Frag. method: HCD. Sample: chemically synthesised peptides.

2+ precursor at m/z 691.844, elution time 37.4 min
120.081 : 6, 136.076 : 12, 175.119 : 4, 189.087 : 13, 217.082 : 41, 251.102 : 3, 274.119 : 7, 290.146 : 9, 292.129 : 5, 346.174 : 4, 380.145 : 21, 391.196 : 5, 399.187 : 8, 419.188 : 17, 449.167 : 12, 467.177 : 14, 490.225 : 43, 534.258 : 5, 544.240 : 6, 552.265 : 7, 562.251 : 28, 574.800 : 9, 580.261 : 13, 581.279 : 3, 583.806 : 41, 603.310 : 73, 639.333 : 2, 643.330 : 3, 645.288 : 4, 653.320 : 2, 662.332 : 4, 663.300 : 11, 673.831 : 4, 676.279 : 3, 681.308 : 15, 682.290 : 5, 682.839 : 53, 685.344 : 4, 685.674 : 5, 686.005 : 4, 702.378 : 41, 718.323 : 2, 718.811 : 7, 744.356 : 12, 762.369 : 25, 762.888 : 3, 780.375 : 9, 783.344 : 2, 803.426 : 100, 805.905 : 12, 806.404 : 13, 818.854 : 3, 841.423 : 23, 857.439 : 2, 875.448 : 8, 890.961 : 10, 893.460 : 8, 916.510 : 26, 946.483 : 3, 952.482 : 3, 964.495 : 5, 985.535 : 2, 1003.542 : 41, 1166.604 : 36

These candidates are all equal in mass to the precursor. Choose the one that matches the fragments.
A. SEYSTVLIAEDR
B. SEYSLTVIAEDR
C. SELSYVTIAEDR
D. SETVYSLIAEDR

Pick B, SEYSLTVIAEDR.

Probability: 0.99
Interpreted peaks: {"803.426": "y7", "603.310": "y5", "682.839": "p-H2O++", "490.225": "y4", "702.378": "y6", "217.082": "b2", "1003.542": "y9", "583.806": "y10++", "1166.604": "y10", "562.251": "b5-H2O", "916.510": "y8", "762.369": "b7-H2O", "380.145": "b3", "419.188": "y3", "681.308": "b6", "467.177": "b4", "580.261": "b5", "189.087": "a2", "449.167": "b4-H2O", "136.076": "immonium Y", "663.300": "b6-H2O", "574.800": "y10-H2O++", "290.146": "y2", "780.375": "b7", "893.460": "b8", "875.448": "b8-H2O", "552.265": "a5", "964.495": "b9", "685.344": "y6-NH3", "175.119": "y1", "251.102": "internal-YS", "946.483": "b9-H2O", "985.535": "y9-H2O"}